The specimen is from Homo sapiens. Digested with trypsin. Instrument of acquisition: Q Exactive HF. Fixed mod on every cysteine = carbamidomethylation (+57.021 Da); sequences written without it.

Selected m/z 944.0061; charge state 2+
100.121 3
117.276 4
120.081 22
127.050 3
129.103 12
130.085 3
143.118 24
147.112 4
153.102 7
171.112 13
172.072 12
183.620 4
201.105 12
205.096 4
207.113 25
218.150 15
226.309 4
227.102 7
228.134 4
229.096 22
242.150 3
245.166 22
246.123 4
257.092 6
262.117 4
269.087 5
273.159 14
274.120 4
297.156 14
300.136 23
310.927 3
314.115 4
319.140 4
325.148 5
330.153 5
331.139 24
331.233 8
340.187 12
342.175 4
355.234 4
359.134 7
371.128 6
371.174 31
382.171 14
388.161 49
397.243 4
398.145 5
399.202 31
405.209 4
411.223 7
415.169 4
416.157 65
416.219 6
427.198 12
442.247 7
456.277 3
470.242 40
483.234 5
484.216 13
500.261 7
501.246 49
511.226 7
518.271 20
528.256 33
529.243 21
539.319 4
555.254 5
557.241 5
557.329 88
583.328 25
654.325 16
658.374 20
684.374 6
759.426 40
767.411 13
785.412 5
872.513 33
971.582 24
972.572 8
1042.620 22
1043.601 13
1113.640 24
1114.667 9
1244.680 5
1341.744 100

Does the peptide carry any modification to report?
No, none to report.

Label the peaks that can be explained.
147.112,y(1)+
218.150,y(2)+
331.233,y(3)+
557.329,y(5)+
658.374,y(6)+
759.426,y(7)+
872.513,y(8)+
971.582,y(9)+
1042.620,y(10)+
1113.640,y(11)+
1244.680,y(12)+
1341.744,y(13)+
171.112,b(2)+
228.134,b(3)+
342.175,b(4)+
399.202,b(5)+
129.103,y(1)-H2O+
130.085,y(1)-NH3+
539.319,y(5)-H2O+
153.102,b(2)-H2O+
325.148,b(4)-NH3+
382.171,b(5)-NH3+
528.256,b(6)-H2O+
529.243,b(6)-NH3+
143.118,a(2)+
172.072,int. GN
205.096,int. GF
227.102,int. PE
242.150,int. AAV
274.120,int. MAA
300.136,int. PMA
319.140,int. NGF
340.187,int. PEI
355.234,int. AAVI
371.174,int. PMAA
411.223,int. PEIA
470.242,int. PMAAV
583.328,int. PMAAVI
120.081,imm(F)

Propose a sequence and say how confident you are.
{"GIGNGFPMAAVITTPEIAK": 0.99}

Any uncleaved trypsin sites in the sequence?
No site was missed.

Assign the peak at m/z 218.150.
The peak at m/z 218.150 is assigned to y(2)+, which represents the last 2 residues (AK), charge 1+.

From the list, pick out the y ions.
y1, y2, y3, y5, y6, y7, y8, y9, y10, y11, y12 and y13.